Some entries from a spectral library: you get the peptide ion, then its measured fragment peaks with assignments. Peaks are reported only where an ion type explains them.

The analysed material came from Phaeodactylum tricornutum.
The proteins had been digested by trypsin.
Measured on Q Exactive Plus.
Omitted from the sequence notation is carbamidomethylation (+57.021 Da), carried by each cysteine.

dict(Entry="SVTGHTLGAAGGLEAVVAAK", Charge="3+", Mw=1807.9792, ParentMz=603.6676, x=[129.065, 129.102, 130.086, 143.117, 147.112, 159.112, 171.112, 186.087, 187.107, 200.138, 201.085, 201.122, 215.137, 218.148, 228.133, 243.132, 270.180, 271.173, 289.185, 296.133, 300.153, 341.217, 371.191, 388.253, 397.177, 399.221, 454.237, 482.235, 487.321, 558.358, 583.278, 669.387, 678.354, 687.400, 696.361, 735.376, 753.385, 796.429, 800.487, 806.411, 824.419, 857.510, 895.458, 914.525, 952.481, 1009.501], RelativeIntensity=[12, 67, 26, 43, 47, 94, 28, 15, 29, 12, 10, 13, 19, 35, 15, 18, 20, 12, 67, 13, 20, 11, 13, 54, 10, 12, 14, 11, 30, 79, 19, 16, 13, 100, 13, 12, 33, 12, 14, 22, 54, 16, 17, 37, 10, 52], ion=["internal GA", "y1-H2O", "y1-NH3", "internal LG-CO", "y1", "a2", "internal LG", "internal AGG", "b2", "y2-H2O", "internal EA", "y2-NH3", "internal TL", "y2", "internal GGL", "internal LE", "internal AVV", "y3-H2O", "y3", "internal TGH", "internal GLE", "internal AVVA", "internal GLEA", "y4", "internal TGHT", "internal EAVV", "a5", "b5", "y5", "y6", "b6", "y7-H2O", "b7-H2O", "y7", "b7", "b8-H2O", "b8", "a9", "y8", "b9-H2O", "b9", "y9", "b10", "y10", "b11", "b12"])
Probability: 99%